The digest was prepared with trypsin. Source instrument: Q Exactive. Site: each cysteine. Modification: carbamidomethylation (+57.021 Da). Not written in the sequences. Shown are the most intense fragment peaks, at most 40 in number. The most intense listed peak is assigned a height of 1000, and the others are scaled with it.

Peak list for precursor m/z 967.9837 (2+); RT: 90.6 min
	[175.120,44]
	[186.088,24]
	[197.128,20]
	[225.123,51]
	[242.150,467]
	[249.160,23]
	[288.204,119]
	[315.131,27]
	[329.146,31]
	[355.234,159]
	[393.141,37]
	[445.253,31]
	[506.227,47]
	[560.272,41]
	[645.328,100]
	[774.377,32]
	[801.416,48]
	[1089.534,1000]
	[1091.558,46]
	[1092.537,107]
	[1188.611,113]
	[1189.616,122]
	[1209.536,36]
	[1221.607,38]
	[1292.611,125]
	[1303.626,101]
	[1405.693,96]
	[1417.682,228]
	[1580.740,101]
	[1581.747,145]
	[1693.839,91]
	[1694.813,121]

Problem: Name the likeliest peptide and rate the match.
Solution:
1. IQLYNDVPAFEAEAQAR 0.99

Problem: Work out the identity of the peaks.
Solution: 175.12 (y1); 197.13 (int. VP); 225.12 (b2-NH3); 242.15 (b2); 329.15 (int. NDV); 355.23 (b3); 393.14 (int. YND); 445.25 (y4); 506.23 (int. LYND); 645.33 (y6); 774.38 (y7); 1089.53 (y10); 1188.61 (y11); 1189.62 (y11 iso1); 1303.63 (y12); 1417.68 (y13); 1580.74 (y14); 1581.75 (y14 iso1); 1693.84 (y15)

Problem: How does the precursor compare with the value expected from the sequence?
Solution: The theoretical m/z is 967.9840, which gives an error of -0.3 ppm.